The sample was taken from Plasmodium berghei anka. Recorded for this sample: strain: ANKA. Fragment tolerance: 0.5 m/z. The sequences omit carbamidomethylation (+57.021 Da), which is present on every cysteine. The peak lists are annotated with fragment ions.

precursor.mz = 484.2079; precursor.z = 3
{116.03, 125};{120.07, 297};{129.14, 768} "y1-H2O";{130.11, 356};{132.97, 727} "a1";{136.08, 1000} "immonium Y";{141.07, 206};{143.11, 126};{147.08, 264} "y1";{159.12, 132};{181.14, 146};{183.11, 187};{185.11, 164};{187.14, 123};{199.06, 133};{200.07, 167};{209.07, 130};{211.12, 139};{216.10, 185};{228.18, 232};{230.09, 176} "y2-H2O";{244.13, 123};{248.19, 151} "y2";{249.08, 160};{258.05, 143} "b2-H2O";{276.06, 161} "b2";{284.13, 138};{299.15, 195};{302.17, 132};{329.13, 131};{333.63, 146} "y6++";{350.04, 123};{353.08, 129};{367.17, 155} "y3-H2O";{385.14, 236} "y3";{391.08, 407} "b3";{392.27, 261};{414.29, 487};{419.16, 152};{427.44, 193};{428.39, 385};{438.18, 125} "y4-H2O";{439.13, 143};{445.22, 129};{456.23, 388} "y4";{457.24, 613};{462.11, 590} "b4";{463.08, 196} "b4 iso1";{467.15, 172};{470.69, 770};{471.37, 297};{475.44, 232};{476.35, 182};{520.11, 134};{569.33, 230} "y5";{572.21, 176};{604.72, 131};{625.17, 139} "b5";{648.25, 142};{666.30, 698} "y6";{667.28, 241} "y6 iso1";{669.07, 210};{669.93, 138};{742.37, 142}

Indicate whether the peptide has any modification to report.
No, none.

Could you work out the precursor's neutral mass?
First m/z − 1.00728, then × 3: 1449.602 Da.

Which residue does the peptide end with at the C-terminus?
Lysine (K)

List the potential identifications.
  CDDAYCPLAHTK, probability 0.99

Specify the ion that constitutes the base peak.
The peak at m/z 136.08 is assigned to immonium Y, which represents the immonium ion of tyrosine.

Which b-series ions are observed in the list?
b2, b3, b4 and b5.

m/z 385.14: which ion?
Peak m/z 385.14 -> y3: the last 3 residues (HTK), charge 1+.